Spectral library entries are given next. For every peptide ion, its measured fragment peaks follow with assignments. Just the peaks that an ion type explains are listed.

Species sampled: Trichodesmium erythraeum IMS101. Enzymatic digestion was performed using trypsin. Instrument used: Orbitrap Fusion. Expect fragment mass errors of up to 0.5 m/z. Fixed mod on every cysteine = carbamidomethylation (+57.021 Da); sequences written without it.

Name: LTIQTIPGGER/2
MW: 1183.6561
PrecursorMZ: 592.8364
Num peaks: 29
175.13 88 y1
187.16 163 a2
197.13 102 b2-H2O
215.13 145 b2
258.11 100 y5²⁺
310.18 82 b3-H2O
328.20 42 b3
343.16 106 y3-H2O
418.19 57 y4
420.23 91 y8-H2O²⁺
438.21 40 b4-H2O
497.23 34 y5-H2O
498.22 172 y5-NH3
499.18 35 y5-NH3 isotope
515.22 999 y5
539.28 65 b5-H2O
628.31 251 y6
629.35 83 y6 isotope
711.39 36 y7-H2O
729.38 806 y7
730.36 226 y7 isotope
839.41 116 y8-H2O
840.38 212 y8-NH3
841.40 93 y8-NH3 isotope
857.46 531 y8
858.40 236 y8 isotope
970.48 197 y9
971.55 97 y9 isotope
1071.52 60 y10
Confidence: very strong, 99%

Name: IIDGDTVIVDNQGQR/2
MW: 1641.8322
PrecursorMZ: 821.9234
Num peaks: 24
175.15 77 y1
199.17 548 a2
227.21 114 b2
314.24 73 a3
342.21 95 b3
371.14 295 a4
470.14 132 y4-H2O
488.17 105 y4
514.28 84 b5
585.30 98 y5-NH3
602.26 849 y5
603.26 221 y5 isotope
651.34 98 y12²⁺
717.30 441 y6
718.33 194 y6 isotope
816.38 667 y7
929.47 999 y8
930.45 489 y8 isotope
1028.51 313 y9
1129.49 320 y10
1130.56 125 y10 isotope
1301.68 84 y12
1416.69 259 y13
1417.71 201 y13 isotope
Confidence: very strong, 99%

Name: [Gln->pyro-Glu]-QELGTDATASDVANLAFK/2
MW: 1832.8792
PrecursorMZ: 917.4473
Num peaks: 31
147.13 213 y1
294.13 477 y2
354.19 629 b3
355.13 177 b3 isotope
365.20 538 y3
411.18 562 b4
478.37 299 y4
484.13 204 a5
494.21 531 b5-H2O
512.20 491 b5
575.30 180 y5-NH3
592.38 440 y5
593.28 194 y5 isotope
609.22 999 b6-H2O
627.26 414 b6
663.35 776 y6
680.26 191 b7-H2O
698.19 177 b7
762.42 437 y7
781.33 274 b8-H2O
877.46 258 y8
964.53 979 y9
965.48 479 y9 isotope
1035.50 853 y10
1036.53 323 y10 isotope
1136.53 868 y11
1137.54 283 y11 isotope
1207.58 425 y12
1208.50 194 y12 isotope
1322.62 300 y13
1323.57 263 y13 isotope
Confidence: very strong, 99%

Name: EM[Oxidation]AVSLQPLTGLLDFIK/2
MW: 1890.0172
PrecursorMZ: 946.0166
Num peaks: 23
258.99 434 b2-H2O
277.11 208 b2
330.05 999 b3-H2O
348.05 673 b3
407.19 110 y3
419.20 94 a4
429.15 107 b4-H2O
447.19 115 b4
516.14 176 b5-H2O
522.22 142 y4
635.37 116 y5
647.27 82 b6
748.43 105 y6
805.43 287 y7
906.46 181 y8
1098.60 108 y10-H2O
1116.59 965 y10
1117.59 568 y10 isotope
1227.62 234 y11-NH3
1228.63 84 y11-NH3 isotope
1357.74 77 y12
1444.81 139 y13
1445.64 109 y13 isotope
Confidence: very strong, 99%

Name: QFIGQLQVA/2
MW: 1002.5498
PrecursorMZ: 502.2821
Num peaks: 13
171.18 209 y2-H2O
189.16 268 y2
248.16 213 a2
276.09 253 b2
299.16 447 y3-H2O
317.25 190 y3
371.23 277 b3-H2O
389.24 360 b3
446.13 512 b4
556.30 422 b5-H2O
574.34 999 b5
575.28 316 b5 isotope
687.44 268 b6
Confidence: very strong, 99%

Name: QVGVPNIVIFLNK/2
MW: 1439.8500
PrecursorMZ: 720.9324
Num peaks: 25
129.14 468 y1-H2O
147.13 206 y1
200.12 976 a2
210.14 219 b2-H2O
211.08 267 b2-NH3
228.12 685 b2
244.16 182 y2-NH3
261.11 481 y2
267.12 512 b3-H2O
285.14 514 b3
356.26 192 a4 or y3-H2O
366.16 432 b4-H2O
374.18 199 y3
424.20 999 y7²⁺
521.31 744 y4
522.30 229 y4 isotope
634.36 560 y5
691.31 190 b7-NH3
733.44 234 y6
789.37 215 b8-H2O
902.59 156 b9-H2O
903.48 299 b9-NH3
1057.57 694 y9
1213.61 189 y11
1214.65 158 y11 isotope
Confidence: very strong, 99%